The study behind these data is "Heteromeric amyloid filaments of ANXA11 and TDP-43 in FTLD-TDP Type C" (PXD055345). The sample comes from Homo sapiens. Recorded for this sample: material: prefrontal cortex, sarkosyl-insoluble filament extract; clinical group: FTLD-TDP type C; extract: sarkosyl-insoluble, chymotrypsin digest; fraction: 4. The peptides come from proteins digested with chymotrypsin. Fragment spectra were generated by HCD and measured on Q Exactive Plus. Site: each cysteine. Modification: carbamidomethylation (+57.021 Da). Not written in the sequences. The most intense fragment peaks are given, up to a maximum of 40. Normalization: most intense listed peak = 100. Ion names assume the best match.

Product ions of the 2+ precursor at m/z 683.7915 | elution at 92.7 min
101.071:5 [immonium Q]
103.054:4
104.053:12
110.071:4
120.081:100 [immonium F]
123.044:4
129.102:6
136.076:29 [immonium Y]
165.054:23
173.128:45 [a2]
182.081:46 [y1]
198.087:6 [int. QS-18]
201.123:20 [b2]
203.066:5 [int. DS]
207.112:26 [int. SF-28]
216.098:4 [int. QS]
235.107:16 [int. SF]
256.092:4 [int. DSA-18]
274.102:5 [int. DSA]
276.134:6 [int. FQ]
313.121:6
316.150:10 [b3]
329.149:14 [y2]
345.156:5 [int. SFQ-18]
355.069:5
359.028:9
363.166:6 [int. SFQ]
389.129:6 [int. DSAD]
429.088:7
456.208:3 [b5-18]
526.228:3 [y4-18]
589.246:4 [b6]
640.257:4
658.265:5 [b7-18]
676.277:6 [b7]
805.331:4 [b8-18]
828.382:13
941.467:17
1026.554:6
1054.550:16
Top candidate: SLDSADSFQSFY - 99%
Calculated mass: 1365.5725 Da; Mass error: -2.9 ppm; Bonds covered: 6 of 11; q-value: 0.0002; Source protein: Syntaxin-binding protein 1 (STXBP1, P61764); Protein positions: 146-157; Stretches of unproven order: S1-L2, S4-D6, F8-S10